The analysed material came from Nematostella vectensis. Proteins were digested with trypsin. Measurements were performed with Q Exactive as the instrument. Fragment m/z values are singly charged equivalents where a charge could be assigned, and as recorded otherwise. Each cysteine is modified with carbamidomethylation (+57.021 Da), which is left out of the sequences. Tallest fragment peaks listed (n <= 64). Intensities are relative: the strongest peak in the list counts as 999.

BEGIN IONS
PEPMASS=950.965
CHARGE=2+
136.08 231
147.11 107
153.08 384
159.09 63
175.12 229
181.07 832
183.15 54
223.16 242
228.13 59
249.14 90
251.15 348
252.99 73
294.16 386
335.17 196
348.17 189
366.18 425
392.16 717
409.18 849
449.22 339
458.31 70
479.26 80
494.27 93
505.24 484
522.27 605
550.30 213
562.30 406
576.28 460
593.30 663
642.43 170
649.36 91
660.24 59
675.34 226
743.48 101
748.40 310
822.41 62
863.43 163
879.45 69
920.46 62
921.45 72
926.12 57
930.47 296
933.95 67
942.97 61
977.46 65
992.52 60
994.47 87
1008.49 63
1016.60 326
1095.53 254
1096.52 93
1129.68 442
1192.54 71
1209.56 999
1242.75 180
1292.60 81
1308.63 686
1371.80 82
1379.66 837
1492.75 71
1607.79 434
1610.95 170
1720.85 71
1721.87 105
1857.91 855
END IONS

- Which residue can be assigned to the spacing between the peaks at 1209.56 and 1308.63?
  The residue mass of valine (V) is 99.07, which matches the gap of 99.07.

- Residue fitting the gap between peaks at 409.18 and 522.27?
  Between the peaks lies a gap of 113.09, matching leucine or isoleucine (L/I), for which the residue mass is 113.08.

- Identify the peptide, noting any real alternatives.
    (+43.01)-HLDLAVNTMDSVLNGMK [very likely]

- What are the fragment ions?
  y1 at 147.11; y3 at 335.17; y4 at 449.22; y5 at 562.30; y7 at 748.40; y8 at 863.43; y9 at 994.47; y10 at 1095.53; y11 at 1209.56; y12 at 1308.63; y13 at 1379.66; y14 at 1492.75; y15 at 1607.79; y16 at 1720.85; b1 at 181.07; b2 at 294.16; b3 at 409.18; b4 at 522.27; b5 at 593.30; y11-NH3 at 1192.54; a1 at 153.08; a4 at 494.27; int. LN at 228.13

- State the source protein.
  (S)-3-amino-2-methylpropionate transaminase (NEMVEDRAFT_v1g227385, A7SPT6), residues 439 to 455; the same sequence is also encoded elsewhere (other genes: 1).

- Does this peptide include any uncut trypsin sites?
  Count: 0.

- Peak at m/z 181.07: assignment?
  The peak at m/z 181.07 is b1: the first residue (H), charge 1+.